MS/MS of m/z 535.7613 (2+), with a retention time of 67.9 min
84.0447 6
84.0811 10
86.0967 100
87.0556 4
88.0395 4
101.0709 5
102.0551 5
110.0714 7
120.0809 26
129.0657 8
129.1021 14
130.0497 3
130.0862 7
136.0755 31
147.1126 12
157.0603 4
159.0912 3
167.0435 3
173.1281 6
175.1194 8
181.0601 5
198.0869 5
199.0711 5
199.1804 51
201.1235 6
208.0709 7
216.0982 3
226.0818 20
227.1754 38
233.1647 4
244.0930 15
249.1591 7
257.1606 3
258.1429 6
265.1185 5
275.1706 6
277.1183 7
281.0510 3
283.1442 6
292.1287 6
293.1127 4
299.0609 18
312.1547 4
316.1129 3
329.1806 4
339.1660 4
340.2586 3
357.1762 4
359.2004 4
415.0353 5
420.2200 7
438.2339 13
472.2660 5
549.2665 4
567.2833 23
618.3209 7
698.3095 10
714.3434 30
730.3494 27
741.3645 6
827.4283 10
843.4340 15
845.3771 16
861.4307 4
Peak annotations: 147.1126 is y1+, 275.1706 is y2+, 438.2339 is y3+, 714.3434 is y5+, 827.4283 is y6+, 157.0603 is b1+, 244.0930 is b2+, 357.1762 is b3+, 129.1021 is y1-H2O+, 130.0862 is y1-NH3+, 257.1606 is y2-H2O+, 258.1429 is y2-NH3+, 420.2200 is y3-H2O+, 549.2665 is y4-H2O+, 226.0818 is b2-H2O+, 339.1660 is b3-H2O+, 129.0657 is a1+, 216.0982 is a2+, 329.1806 is a3+, 173.1281 is int SL-CO, 201.1235 is int SL, 265.1185 is int EY-CO, 277.1183 is int FE, 292.1287 is int YQ, 293.1127 is int EY, 84.0447 is E-H2O immonium, 84.0811 is K-NH3 immonium, 86.0967 is L/I immonium, 87.0556 is N immonium, 101.0709 is Q immonium, 102.0551 is E immonium, 120.0809 is F immonium, 136.0755 is Y immonium
Assignment: (+42.01)-NSLFEYQK
How sure: fairly high
Close rivals: none in contention
Modifications: acetylation on the N-terminus
Formula: C49H71N11O16
Precursor error: +0.0 ppm
Intensity explained: 56%
Bond coverage: 6 of 7
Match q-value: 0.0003
Protein's organism: Homo sapiens

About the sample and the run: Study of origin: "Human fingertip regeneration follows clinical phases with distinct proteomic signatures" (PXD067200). Species sampled: Homo sapiens. Human fingertip amputations were treated with a silicone finger cap with a reservoir from which wound fluid was collected at regular intervals during regeneration. Wound fluid proteomes were profiled by gel-based LC-MS/MS to characterize four clinically defined regeneration phases (coagulation, hypergranulation, proliferation, epithelialization). Each wound fluid sample was separated on a gel and cut into several regions that were measured separately. Wound fluid proteins separated by gel; gel regions excised, reduced, alkylated, in-gel trypsin digested; retention time peptide standards spiked; nano-LC with trap column, 90 min gradient; Q Exactive HF data-dependent acquisition, label-free. Experimental condition: material: wound fluid; clinical group: fingertip amputation wound; treatment: silicone finger cap. Cleaved with trypsin. Measured on Q Exactive HF.